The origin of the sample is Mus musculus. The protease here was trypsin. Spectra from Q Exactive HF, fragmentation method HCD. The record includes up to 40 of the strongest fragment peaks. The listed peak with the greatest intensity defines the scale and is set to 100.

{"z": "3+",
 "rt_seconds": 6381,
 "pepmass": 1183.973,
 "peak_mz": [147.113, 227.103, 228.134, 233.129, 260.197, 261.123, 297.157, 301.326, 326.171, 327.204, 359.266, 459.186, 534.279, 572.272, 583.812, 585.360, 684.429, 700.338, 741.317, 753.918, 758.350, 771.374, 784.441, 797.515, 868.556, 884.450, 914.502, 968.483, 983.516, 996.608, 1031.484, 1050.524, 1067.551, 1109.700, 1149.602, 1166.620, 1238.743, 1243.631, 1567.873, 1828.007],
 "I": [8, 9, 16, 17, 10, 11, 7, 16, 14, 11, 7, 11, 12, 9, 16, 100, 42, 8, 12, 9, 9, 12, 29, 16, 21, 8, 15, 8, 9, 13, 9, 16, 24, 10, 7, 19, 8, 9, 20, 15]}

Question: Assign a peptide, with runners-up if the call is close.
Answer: {"FLGPDNNPLVVLNLSEPYPTMELQAIVPEVLK": 0.99}

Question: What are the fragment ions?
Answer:
147.113 → y1 +K
260.197 → y2 +L
359.266 → y3 +V
585.360 → y5 +PE
684.429 → y6 +V
797.515 → y7 +I
868.556 → y8 +A
996.608 → y9 +Q
1109.700 → y10 +L
1238.743 → y11 +E
1567.873 → y14 +PTM
784.441 → y14 2+
1828.007 → y16 +PY
914.502 → y16 2+
758.350 → b7
968.483 → b9 +PL
1067.551 → b10 +V
1166.620 → b11 +V
741.317 → b7-NH3
1050.524 → b10-NH3
1149.602 → b11-NH3
227.103 → internal-EP
228.134 → internal-LN
233.129 → internal-PY-CO
261.123 → internal-PY
326.171 → internal-VPE
327.204 → internal-VLN
572.272 → internal-PTMEL
700.338 → internal-PTMELQ

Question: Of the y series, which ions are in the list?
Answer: y1, y2, y3, y5, y6, y7, y8, y9, y10, y11, y14 and y16.

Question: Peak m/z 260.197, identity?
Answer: What appears at m/z 260.197 is y2, namely the last 2 residues (LK), charge 1+.